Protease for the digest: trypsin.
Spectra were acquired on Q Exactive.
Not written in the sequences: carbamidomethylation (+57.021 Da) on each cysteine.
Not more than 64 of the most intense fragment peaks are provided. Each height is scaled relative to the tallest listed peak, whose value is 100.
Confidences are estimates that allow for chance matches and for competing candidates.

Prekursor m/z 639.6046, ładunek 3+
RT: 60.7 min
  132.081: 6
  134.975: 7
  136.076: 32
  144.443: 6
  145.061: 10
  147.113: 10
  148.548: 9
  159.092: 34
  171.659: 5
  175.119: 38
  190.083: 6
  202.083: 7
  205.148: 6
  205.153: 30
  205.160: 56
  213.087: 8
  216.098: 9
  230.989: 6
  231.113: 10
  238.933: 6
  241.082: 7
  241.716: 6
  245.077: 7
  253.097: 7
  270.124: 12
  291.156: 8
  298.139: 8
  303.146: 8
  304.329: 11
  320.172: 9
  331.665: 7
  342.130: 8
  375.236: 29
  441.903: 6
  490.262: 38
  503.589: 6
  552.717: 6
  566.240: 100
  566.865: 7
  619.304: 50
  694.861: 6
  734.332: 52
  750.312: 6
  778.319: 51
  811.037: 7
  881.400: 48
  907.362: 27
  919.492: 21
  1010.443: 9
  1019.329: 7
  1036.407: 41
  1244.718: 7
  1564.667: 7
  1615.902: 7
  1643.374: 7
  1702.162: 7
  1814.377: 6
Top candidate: YRMDPDEEFDEDSLR
Probability correct: 99%
Modifications: none
Elemental formula: C80H117N21O32S
Theoretical neutral mass: 1915.7894 Da
Precursor mass error: +1.3 ppm
Matched intensity: 58%
Observed mass: 1915.792 Da
Order not shown by the fragments: Y1-R2, M3-D4, P5-D6, S13-L14
Interpreted peaks: 566.24 = b(4), 734.33 = y(6), 778.32 = b(6), 619.30 = y(5), 881.40 = y(7), 1036.41 = b(8), 490.26 = y(4), 175.12 = y(1), 136.08 = imm(Y), 375.24 = y(3), 907.36 = b(7), 1010.44 = y(8), 320.17 = b(2), 213.09 = internal DP, 303.15 = b(2)-NH3, 342.13 = internal PDE, 245.08 = internal DE